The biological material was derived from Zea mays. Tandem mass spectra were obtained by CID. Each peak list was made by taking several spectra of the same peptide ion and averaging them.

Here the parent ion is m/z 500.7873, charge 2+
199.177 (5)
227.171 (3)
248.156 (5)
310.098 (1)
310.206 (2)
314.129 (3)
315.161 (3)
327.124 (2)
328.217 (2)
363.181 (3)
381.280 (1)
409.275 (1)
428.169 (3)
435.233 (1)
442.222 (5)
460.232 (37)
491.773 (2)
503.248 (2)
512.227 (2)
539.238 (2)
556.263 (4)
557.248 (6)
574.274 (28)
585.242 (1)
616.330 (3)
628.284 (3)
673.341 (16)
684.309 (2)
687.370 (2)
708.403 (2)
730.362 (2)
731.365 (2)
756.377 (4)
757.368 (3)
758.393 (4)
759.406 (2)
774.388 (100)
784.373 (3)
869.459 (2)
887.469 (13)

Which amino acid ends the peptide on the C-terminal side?
Lysine, written K.

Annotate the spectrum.
248.156 → y2
363.181 → y3
460.232 → y4
574.274 → y5
673.341 → y6
774.388 → y7
887.469 → y8
227.171 → b2
328.217 → b3
442.222 → y4-H2O
556.263 → y5-H2O
557.248 → y5-NH3
756.377 → y7-H2O
757.368 → y7-NH3
869.459 → y8-H2O
435.233 → y8-H2O++
310.206 → b3-H2O
409.275 → b4-H2O
199.177 → a2
491.773 → prec-H2O++
314.129 → int(PDT)
315.161 → int(TVN)
327.124 → int(NPD)
428.169 → int(NPDT)

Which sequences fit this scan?
1) LITVNPDTK	very strong